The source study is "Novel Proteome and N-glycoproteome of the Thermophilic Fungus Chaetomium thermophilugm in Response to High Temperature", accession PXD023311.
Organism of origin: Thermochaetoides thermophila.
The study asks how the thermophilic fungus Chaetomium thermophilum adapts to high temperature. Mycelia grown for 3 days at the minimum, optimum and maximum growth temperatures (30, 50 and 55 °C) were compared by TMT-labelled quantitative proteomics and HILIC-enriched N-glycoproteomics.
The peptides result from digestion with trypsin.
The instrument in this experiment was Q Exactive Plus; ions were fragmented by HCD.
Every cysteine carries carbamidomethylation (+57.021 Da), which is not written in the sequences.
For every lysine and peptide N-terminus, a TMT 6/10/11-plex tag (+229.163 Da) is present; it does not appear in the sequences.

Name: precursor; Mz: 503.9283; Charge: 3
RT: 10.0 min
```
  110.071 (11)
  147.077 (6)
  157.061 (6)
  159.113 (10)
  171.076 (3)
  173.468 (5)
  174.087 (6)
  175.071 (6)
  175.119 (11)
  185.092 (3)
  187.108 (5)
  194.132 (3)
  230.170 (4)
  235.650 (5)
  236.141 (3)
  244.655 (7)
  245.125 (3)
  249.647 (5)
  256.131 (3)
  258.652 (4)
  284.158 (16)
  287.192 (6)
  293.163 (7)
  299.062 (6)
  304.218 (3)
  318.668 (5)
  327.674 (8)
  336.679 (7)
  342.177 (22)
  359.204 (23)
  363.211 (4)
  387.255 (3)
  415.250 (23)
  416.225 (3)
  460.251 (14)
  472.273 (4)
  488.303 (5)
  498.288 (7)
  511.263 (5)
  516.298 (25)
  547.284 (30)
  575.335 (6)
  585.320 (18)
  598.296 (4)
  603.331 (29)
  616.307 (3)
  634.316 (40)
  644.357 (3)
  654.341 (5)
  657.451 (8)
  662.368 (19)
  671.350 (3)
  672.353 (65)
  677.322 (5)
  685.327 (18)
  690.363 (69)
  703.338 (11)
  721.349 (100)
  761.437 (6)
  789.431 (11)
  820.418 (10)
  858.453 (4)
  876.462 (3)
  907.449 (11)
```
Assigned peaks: y(1) +R at 175.119 | y(3) +PS at 359.204 | y(4) +T at 460.251 | y(5) +S at 547.284 | y(6) +S at 634.316 | y(7) +S at 721.349 | y(8) +V at 820.418 | y(9) +S at 907.449 | b(1) +G at 287.192 | b(2) +Q at 415.250 | b(3) +T at 516.298 | b(4) +S at 603.331 | b(5) +S at 690.363 | b(6) +V at 789.431 | b(7) +S at 876.462 | y(2)-NH3 at 245.125 | y(3)-NH3 at 342.177 | y(6)-H2O at 616.307 | y(7)-H2O at 703.338 | b(3)-H2O at 498.288 | b(4)-H2O at 585.320 | b(5)-H2O at 672.353 | b(7)-H2O at 858.453 | a(2) at 387.255 | a(3) at 488.303 | a(4) at 575.335 | a(5) at 662.368 | a(6) at 761.437 | SS-CO internal at 147.077 | SS-H2O internal at 157.061 | SV-CO internal at 159.113 | SS internal at 175.071 | PS internal at 185.092 | SV internal at 187.108 | whole tag at 230.170
Proposed peptides:
* GQTSSVSSSTPSR [0.99]
Theoretical neutral mass: 1508.7634 Da; Error: -0.2 ppm; Matched intensity: 79%; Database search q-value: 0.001; Precursor neutral mass: 1508.763 Da